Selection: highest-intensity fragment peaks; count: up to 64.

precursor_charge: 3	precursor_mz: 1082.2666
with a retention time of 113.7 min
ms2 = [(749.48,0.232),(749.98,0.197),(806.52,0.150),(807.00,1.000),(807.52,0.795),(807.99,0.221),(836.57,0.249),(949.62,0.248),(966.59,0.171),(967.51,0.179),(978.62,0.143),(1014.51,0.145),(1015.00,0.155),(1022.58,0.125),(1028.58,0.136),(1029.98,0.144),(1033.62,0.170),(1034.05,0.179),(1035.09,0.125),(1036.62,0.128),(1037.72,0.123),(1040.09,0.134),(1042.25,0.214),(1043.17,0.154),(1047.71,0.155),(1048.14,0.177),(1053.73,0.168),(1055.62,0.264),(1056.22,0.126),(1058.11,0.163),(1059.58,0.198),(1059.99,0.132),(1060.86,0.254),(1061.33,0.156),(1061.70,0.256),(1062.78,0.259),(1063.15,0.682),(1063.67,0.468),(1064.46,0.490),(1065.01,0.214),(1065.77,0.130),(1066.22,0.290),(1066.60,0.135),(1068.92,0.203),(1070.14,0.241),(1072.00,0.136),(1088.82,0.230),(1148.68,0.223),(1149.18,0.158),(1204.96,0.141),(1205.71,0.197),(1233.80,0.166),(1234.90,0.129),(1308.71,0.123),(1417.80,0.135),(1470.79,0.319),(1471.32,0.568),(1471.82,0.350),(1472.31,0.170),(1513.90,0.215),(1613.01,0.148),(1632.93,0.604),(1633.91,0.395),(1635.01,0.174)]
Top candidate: [+304.2054]-GFIQSLK[+304.2054]DDPSQSANVLGEAQK[+304.2054]
Probability: 0.50
Observed mass: 3243.778 Da
Fragment annotation:
749.48,b8(2+)
807.00,b9(2+)
836.57,y5
949.62,y6
1042.25,b14(2+)
1204.96,y17(2+)
1233.80,y9
1234.90,y9 isotope
1613.01,b9
1632.93,y13
1633.91,y13 isotope

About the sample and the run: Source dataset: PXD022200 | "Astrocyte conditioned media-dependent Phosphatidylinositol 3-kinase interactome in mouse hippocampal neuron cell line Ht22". In terms of species, the sample is from Mus musculus. The study asks which proteins bind neuronal PI3K in response to astrocyte-secreted signals. Sample details: strain: Ht22; material: cells; extract: PI3K p85 immunoprecipitate; mixed channels: astrocyte conditioned media x3, cell-free media x3, blocking-peptide negative control. Proteolysis was carried out with trypsin. Instrument: Orbitrap Fusion (fragmentation by CID). The fragment scans are low resolution (about ±0.5 m/z).